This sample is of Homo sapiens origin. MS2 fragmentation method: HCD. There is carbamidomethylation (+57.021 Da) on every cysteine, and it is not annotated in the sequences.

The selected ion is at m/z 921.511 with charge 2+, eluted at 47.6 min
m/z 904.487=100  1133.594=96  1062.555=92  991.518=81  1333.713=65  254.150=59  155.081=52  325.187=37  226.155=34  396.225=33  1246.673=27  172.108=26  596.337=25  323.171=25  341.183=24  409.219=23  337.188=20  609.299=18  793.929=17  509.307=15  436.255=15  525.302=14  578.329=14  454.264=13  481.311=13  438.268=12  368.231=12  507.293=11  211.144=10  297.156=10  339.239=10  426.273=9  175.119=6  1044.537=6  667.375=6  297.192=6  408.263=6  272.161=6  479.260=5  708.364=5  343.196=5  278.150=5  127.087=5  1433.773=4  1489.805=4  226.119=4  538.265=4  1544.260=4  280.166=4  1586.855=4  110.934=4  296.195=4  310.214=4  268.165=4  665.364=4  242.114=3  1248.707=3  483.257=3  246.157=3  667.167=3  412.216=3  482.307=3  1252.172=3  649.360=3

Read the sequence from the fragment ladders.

Precursor m/z 921.511 at 2+ works out to 1841.007 Da neutral mass.

Take water plus a proton (19.018) as the start and read the y series from the C-terminus:
y1 175.119: +156.101 = R
y2 246.157: +71.038 = A
y3 409.219: +163.062 = Y
y4 538.265: +129.046 = E
y5 609.299: +71.034 = A
y6 708.364: +99.065 = V
y8 904.487: +196.123 = a gap that may be P + V (this step gives no order)
y9 991.518: +87.031 = S
y10 1062.555: +71.037 = A
y11 1133.594: +71.039 = A
y12 1246.673: +113.079 = L/I
y13 1333.713: +87.040 = S
y(n) 1489.805: +156.092 = a gap that may be R, or G + V (this step gives no order)
y(n) 1586.855: +97.050 = P
Difference between MH+ and the last y ion: 255.16 = a gap that may be R + V (this step gives no order)

b series from the N-terminal end, starting value H+ (1.007):
b(n) 509.307: +508.300 = a gap, not read here
b(n) 596.337: +87.030 = S

These steps get as far as <255.16>P<156.092>SLAAS<196.123>VAEYAR, leaving the gaps open. I and L are not distinguished.

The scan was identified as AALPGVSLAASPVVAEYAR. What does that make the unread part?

- AAL: calculated 255.158, observed 255.16
- GV: calculated 156.090, observed 156.092
- PV: calculated 196.121, observed 196.123
Its calculated mass is 1841.005 Da, and the precursor gives 1841.007.

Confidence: 99%
Fragment ions:
127.087	int PG-CO
155.081	int PG
175.119	y1
211.144	int LP
246.157	y2
254.150	int PGV
268.165	int LPG
272.161	int SLA
296.195	int PVV
341.183	int PGVS
343.196	int SLAA
409.219	y3
454.264	int PGVSL
481.311	a6
509.307	b6
525.302	int PGVSLA
538.265	y4
578.329	b7-H2O
596.337	b7
609.299	y5
708.364	y6
793.929	y16^2+
904.487	y8
991.518	y9
1044.537	y10-H2O
1062.555	y10
1133.594	y11
1246.673	y12
1333.713	y13
1489.805	y15
1586.855	y16